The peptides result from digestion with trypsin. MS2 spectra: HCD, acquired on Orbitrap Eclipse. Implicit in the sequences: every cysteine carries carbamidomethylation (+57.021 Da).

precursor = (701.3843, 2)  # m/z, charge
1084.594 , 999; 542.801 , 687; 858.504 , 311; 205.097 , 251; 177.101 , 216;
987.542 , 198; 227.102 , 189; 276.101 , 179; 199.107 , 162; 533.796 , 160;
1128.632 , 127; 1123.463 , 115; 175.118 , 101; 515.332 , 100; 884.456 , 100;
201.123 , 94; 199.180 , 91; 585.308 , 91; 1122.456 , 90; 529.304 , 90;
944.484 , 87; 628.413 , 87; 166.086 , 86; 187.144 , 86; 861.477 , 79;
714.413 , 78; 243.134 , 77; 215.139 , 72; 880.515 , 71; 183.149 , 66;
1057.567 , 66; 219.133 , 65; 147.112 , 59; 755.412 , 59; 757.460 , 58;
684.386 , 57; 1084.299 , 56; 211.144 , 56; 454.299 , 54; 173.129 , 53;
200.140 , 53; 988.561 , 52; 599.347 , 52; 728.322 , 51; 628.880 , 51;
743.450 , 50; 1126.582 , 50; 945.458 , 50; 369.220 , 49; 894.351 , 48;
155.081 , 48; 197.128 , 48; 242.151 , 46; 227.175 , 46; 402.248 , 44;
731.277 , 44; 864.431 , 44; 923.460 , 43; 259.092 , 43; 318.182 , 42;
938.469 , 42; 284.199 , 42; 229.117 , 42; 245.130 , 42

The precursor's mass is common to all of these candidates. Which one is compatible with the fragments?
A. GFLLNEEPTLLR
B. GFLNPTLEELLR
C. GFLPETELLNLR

(C)
The number of matched b and y ions is 6 for A, 6 for B and 12 for C.

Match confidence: near certain
Ions assigned: {"y1+": 175.118, "y3+": 402.248, "y4+": 515.332, "y5+": 628.413, "y6+": 757.460, "y7+": 858.504, "y8+": 987.542, "y9+": 1084.594, "y9++": 542.801, "y10++": 599.347, "b2+": 205.097, "b3+": 318.182, "y9-H2O++": 533.796, "a2+": 177.101, "internal LP-CO": 183.149, "internal PE-CO": 199.107, "internal LL-CO": 199.180, "internal LP": 211.144, "internal EL-CO": 215.139, "internal PE": 227.102, "internal LL": 227.175, "internal EL": 243.134, "internal LLNL": 454.299}